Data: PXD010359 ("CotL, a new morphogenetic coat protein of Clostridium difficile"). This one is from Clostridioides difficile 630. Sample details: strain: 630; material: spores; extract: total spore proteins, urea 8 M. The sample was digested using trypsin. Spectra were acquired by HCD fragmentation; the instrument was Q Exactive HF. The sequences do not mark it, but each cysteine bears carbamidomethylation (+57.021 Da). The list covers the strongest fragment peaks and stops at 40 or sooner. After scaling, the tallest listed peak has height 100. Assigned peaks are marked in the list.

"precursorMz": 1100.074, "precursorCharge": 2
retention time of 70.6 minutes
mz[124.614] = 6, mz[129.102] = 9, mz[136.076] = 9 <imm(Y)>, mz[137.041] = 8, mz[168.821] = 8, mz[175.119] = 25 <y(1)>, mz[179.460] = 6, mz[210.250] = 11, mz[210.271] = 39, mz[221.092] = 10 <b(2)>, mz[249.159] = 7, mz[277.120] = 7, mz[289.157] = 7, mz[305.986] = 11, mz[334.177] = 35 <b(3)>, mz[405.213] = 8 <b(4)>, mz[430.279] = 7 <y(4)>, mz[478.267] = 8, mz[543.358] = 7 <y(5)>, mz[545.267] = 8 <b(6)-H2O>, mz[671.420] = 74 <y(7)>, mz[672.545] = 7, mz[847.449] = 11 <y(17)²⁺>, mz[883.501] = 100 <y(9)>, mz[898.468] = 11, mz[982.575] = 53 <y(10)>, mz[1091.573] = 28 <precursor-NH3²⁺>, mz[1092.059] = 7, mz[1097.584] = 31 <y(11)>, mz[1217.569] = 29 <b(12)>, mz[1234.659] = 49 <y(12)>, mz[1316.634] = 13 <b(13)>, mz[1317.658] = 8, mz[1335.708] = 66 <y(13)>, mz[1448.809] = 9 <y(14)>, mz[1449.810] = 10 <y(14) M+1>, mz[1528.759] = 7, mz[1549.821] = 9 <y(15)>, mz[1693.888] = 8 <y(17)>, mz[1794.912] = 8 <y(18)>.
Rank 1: GYIATGSTITHDVPDGALAIAR
Assignment confidence: near certain, 99%
Mods: none
Chemical formula: C96H155N27O32
Calculated monoisotopic mass: 2198.1331 Da
Share of listed intensity explained: 79%
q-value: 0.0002
Protein match: Bifunctional protein GlmU (glmU, Q181B4)
Residues: 417-438
Precursor neutral mass: 2198.133 Da